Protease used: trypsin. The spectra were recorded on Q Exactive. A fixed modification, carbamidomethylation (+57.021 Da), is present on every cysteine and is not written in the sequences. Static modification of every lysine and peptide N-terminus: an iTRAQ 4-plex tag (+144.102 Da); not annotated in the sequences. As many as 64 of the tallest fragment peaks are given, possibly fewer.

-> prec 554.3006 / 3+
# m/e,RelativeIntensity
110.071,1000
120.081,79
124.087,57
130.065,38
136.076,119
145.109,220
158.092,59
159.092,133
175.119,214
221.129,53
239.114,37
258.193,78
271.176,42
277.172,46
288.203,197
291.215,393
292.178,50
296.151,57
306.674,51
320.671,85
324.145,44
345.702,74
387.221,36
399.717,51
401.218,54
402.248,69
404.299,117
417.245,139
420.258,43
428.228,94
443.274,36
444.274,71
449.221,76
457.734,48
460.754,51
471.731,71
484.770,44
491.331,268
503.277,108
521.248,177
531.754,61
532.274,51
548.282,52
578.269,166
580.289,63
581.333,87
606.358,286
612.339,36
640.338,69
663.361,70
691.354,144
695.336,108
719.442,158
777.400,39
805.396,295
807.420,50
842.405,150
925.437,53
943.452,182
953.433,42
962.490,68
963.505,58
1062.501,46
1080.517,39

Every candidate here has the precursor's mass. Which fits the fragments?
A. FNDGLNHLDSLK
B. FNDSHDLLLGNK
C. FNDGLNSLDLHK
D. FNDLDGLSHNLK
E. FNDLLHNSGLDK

FNDGLNHLDSLK, candidate A. Matches among the b and y ions: 11 for A, 3 for B, 6 for C, 4 for D and 3 for E.

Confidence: 0.99
Peak identities: imm H at 110.071, imm F at 120.081, intact tag at 145.109, y1 at 291.215, b1 at 292.178, y2 at 404.299, b7^2+ at 471.731, y3 at 491.331, b3 at 521.248, b4 at 578.269, y4 at 606.358, a5 at 663.361, b5 at 691.354, y5 at 719.442, a6 at 777.400, b6 at 805.396, b7-NH3 at 925.437